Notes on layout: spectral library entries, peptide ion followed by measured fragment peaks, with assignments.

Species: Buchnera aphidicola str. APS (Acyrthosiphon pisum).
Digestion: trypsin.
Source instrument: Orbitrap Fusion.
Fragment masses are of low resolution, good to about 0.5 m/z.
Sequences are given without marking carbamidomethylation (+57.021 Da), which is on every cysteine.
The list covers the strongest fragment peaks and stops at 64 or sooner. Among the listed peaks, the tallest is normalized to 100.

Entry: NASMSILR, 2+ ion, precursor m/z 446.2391
113.1 13
116.1 12
120.1 60
129.0 57
130.1 30
136.1 47
141.1 34
143.2 23
147.1 25
155.1 16
156.1 35
157.1 17
158.0 61 a2
159.1 17
169.0 25 b2-NH3
173.1 33
175.1 85 y1
185.1 23
186.2 32 b2
187.1 24
195.1 13
197.2 14
199.2 17
201.2 26
207.1 21
213.1 16
215.3 14
219.2 16
229.2 16
244.2 15
246.2 19
251.4 15
252.1 15
255.2 16 b3-H2O
260.2 18
261.1 12
271.2 31
272.2 23
276.2 15
288.3 58 y2
306.3 19
337.4 13
342.1 16
358.6 16
360.1 28
387.3 37
388.2 15
401.3 18 y3
402.1 12
428.2 33
429.1 17
434.3 24
452.2 18
464.3 17
488.4 59 y4
489.3 17 y4 iso1
500.5 41
501.4 13
619.4 35 y5
620.4 14 y5 iso1
706.5 100 y6
707.4 24 y6 iso1
777.5 15 y7
787.5 24
Confidence: 99%